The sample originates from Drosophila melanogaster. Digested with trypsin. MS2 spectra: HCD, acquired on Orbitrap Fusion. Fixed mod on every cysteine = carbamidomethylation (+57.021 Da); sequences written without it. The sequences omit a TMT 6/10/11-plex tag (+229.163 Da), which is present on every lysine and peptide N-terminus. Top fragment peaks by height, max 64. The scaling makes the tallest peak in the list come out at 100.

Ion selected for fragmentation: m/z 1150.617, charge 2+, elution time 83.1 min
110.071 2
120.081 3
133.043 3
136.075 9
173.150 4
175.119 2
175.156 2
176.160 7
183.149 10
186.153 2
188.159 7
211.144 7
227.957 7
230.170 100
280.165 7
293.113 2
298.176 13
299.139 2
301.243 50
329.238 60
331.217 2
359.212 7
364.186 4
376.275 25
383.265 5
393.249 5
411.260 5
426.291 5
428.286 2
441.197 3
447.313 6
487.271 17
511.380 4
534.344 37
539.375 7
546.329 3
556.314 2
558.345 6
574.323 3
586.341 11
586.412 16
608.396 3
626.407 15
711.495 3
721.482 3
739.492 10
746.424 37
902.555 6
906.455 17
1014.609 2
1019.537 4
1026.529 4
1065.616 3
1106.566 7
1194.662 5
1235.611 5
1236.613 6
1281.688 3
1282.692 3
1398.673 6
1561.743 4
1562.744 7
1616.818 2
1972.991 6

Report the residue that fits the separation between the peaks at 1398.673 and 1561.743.
The peaks are 163.070 apart, matching tyrosine (Y) with residue mass 163.063.

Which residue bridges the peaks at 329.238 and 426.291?
For a gap of 97.053, the match is proline (P), with residue mass 97.053.

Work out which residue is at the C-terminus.
Residue: lysine (K).

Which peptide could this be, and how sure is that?
VPISIYYESLCPDSAK [very strong]

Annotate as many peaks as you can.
{"376.275": "y1", "447.313": "y2", "534.344": "y3", "746.424": "y5", "906.455": "y6", "1019.537": "y7", "1106.566": "y8", "1235.611": "y9", "1398.673": "y10", "1561.743": "y11", "329.238": "b1", "426.291": "b2", "539.375": "b3", "626.407": "b4", "739.492": "b5", "902.555": "b6", "1065.616": "b7", "1194.662": "b8", "1281.688": "b9", "608.396": "b4-H2O", "721.482": "b5-H2O", "301.243": "a1", "511.380": "a3", "711.495": "a5", "183.149": "int(PI-CO)", "211.144": "int(PI)", "280.165": "int(PIS-H2O)", "293.113": "int(YE)", "298.176": "int(PIS)", "364.186": "int(SIY)", "411.260": "int(PISI)", "574.323": "int(PISIY)", "133.043": "immonium C(cam)", "136.075": "immonium Y", "230.170": "whole tag", "1236.613": "y9 isotope", "1282.692": "b9 isotope", "1562.744": "y11 isotope"}

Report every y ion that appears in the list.
y1, y2, y3, y5, y6, y7, y8, y9, y10 and y11.

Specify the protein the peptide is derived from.
GILT-like protein 1 (GILT1, Q95RA9), residues 25 to 40.